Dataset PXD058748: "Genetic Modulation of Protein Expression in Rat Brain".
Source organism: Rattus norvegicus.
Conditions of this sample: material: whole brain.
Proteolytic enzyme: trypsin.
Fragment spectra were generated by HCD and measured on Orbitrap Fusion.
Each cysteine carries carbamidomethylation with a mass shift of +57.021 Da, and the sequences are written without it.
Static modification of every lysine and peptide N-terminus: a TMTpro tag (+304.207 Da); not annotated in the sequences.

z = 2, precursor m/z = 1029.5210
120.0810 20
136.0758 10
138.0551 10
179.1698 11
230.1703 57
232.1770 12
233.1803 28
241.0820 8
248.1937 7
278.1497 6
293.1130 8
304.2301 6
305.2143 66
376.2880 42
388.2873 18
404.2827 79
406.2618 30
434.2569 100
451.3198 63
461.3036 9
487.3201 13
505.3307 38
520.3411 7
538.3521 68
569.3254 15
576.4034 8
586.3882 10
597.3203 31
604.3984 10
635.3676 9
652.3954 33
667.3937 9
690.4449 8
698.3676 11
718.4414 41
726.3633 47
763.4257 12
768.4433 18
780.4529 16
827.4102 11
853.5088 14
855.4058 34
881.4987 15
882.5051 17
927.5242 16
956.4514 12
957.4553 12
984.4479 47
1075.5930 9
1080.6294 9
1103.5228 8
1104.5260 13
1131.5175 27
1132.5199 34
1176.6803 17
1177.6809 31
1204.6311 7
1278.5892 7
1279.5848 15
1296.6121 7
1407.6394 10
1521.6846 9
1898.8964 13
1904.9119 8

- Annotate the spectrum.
  451.32 -> y1 | 538.35 -> y2 | 652.40 -> y3 | 780.45 -> y4 | 927.52 -> y5 | 434.26 -> b1 | 597.32 -> b2 | 726.36 -> b3 | 855.41 -> b4 | 984.45 -> b5 | 1131.52 -> b6 | 1278.59 -> b7 | 520.34 -> y2-H2O | 635.37 -> y3-NH3 | 763.43 -> y4-NH3 | 406.26 -> a1 | 569.33 -> a2 | 698.37 -> a3 | 827.41 -> a4 | 956.45 -> a5 | 1103.52 -> a6 | 293.11 -> int YE | 120.08 -> imm. F | 136.08 -> imm. Y | 305.21 -> whole tag | 957.46 -> a5 M+1 | 1132.52 -> b6 M+1

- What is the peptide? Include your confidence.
  EYEEEFFQNSK [99%]

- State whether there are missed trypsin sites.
  Missed sites: 0.

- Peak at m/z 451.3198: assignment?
  Identity of m/z 451.3198: y1 - the last residue (K), charge 1+.

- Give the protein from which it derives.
  Dynamin-like GTPase OPA1, mitochondrial (Opa1, Q2TA68), residues 517 to 527.

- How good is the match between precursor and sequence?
  Theory gives m/z 1029.5192; the error is then +1.7 ppm.